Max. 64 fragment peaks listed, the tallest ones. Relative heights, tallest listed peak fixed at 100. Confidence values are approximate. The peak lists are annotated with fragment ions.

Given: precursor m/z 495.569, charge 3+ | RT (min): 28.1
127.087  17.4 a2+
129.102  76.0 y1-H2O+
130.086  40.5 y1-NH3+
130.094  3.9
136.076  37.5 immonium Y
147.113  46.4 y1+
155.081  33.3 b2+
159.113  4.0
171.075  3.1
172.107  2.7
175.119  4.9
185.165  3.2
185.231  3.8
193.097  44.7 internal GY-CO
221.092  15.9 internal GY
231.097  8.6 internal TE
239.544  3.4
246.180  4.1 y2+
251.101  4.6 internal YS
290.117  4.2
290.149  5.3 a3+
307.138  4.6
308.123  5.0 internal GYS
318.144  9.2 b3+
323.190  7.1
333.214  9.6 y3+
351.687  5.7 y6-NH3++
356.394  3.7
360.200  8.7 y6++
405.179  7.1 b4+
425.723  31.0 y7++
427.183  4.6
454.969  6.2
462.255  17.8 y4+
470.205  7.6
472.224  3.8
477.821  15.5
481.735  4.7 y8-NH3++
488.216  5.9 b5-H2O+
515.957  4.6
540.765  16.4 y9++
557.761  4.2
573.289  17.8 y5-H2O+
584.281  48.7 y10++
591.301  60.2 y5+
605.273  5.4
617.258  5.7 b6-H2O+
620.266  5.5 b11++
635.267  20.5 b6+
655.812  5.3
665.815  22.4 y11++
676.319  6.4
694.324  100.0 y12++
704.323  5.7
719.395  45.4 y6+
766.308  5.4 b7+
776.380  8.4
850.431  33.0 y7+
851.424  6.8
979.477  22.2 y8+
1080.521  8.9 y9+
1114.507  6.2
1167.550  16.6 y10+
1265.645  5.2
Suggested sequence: PGYSTEMKEESVK (prob. 99%)
Modified residues: none
Elemental formula: C63H101N15O24S
Calculated monoisotopic mass: 1483.6865 Da
Share of listed intensity explained: 86%
Backbone bonds with an ion: 12 of 12
Residues the ladder does not order: none

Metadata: Derived from Homo sapiens. MS2 fragmentation method: HCD.